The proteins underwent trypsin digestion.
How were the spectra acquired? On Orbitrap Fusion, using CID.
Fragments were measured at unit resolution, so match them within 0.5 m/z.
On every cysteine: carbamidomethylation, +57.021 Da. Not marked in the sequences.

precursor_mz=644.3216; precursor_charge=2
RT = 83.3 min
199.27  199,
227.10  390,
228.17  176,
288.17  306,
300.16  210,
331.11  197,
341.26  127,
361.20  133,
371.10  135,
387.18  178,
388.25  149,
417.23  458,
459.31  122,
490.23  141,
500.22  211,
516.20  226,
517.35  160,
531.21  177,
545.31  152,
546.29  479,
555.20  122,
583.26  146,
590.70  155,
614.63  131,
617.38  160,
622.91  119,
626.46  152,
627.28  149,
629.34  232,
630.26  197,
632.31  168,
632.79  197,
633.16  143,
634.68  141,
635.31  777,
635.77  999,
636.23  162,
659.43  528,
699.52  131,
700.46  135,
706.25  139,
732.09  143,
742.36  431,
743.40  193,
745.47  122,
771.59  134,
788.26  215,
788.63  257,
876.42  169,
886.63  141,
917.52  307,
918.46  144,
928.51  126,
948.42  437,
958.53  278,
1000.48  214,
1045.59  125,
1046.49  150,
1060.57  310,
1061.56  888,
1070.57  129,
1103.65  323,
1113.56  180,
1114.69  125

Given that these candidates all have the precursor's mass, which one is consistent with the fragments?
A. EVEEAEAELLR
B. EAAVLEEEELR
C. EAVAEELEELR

EAVAEELEELR, option C. Matched fragment ions of the b and y series: 3 for A, 9 for B and 14 for C.

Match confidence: near certain
Peak assignments: 288.17 is y2, 300.16 is b3, 371.10 is b4, 417.23 is y3, 459.31 is y7(2+), 500.22 is b5, 546.29 is y4, 629.34 is b6, 635.31 is prec-18(2+), 659.43 is y5, 742.36 is b7, 743.40 is b7 13C, 917.52 is y7, 918.46 is y7 13C, 1000.48 is b9, 1070.57 is y9-17, 1113.56 is b10, 1114.69 is b10 13C